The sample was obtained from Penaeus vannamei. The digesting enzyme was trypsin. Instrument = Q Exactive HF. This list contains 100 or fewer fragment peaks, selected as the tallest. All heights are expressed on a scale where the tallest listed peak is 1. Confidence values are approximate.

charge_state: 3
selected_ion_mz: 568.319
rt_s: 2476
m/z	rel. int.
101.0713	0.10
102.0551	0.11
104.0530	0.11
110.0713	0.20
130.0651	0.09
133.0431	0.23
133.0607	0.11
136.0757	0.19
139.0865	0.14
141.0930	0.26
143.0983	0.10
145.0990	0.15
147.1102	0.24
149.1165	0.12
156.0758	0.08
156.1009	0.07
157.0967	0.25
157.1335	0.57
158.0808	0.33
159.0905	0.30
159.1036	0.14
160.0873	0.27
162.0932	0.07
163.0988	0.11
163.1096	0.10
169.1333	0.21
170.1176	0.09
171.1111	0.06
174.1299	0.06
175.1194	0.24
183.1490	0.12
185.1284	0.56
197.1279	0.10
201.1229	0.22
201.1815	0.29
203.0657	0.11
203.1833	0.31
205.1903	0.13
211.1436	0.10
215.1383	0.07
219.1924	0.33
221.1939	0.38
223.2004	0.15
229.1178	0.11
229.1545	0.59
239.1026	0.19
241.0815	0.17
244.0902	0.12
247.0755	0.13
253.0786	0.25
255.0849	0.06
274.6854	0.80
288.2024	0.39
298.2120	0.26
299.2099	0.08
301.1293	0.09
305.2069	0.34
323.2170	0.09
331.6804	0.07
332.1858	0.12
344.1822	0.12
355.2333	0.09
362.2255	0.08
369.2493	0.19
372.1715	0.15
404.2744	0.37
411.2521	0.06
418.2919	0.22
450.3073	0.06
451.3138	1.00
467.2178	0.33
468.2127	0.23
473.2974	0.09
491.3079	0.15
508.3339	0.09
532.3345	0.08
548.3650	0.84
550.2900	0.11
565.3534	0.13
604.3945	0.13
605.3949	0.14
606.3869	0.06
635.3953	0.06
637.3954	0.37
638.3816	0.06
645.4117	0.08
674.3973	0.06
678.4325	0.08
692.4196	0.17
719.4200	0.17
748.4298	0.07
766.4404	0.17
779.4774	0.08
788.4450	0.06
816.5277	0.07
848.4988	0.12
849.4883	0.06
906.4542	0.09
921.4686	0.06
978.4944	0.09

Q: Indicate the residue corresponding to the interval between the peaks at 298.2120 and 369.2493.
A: With a residue mass of 71.0371, alanine (A) matches the gap of 71.0373.

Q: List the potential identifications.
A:
#1 AILAVGGWNEGSPK(itraq8) (0.99)

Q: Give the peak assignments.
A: 451.3138 = y1+, 548.3650 = y2+, 274.6854 = y2++, 635.3953 = y3+, 692.4196 = y4+, 185.1284 = b2+, 298.2120 = b3+, 369.2493 = b4+, 674.3973 = y4-H2O+, 450.3073 = b5-H2O+, 157.1335 = a2+, 301.1293 = int(GGW), 102.0551 = imm E, 159.0905 = imm W

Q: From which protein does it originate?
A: Chitinase (C7M84_014271, A0A423STZ3), residues 128 to 141 (not unique: other genes encoding it, 3).

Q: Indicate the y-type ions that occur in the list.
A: y1, y2, y3 and y4.